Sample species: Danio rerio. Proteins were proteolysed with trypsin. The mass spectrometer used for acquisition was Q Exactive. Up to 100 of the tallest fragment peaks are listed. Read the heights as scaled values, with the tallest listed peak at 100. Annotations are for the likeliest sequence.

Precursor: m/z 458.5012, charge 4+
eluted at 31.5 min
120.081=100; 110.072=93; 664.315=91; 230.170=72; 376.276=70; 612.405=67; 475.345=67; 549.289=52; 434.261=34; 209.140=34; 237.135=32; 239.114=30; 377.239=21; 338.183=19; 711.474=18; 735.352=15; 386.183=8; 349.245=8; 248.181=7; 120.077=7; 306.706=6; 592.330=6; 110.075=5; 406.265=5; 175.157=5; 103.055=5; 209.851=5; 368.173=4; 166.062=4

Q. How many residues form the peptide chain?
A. The peptide has 12 residues.

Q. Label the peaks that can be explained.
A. 120.081 is imm F | 110.072 is imm H | 664.315 is b4 | 230.170 is intact tag | 376.276 is y1 | 612.405 is y3 | 475.345 is y2 | 549.289 is b3 | 434.261 is b2 | 209.140 is int. HV-CO | 237.135 is int. HV | 239.114 is int. TH | 377.239 is b1 | 338.183 is int. THV | 711.474 is y4 | 735.352 is b5 | 386.183 is int. FTH | 349.245 is a1 | 306.706 is y3++ | 406.265 is a2 | 368.173 is int. FTH-H2O

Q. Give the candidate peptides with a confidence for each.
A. (+229.16)-FGDDAFTHVHVK(+229.16)
How sure: very strong
Close rivals: none

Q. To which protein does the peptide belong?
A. Galectin (lgals2b, Q7SXJ0), residues 97 to 108.

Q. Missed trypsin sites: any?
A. No, none.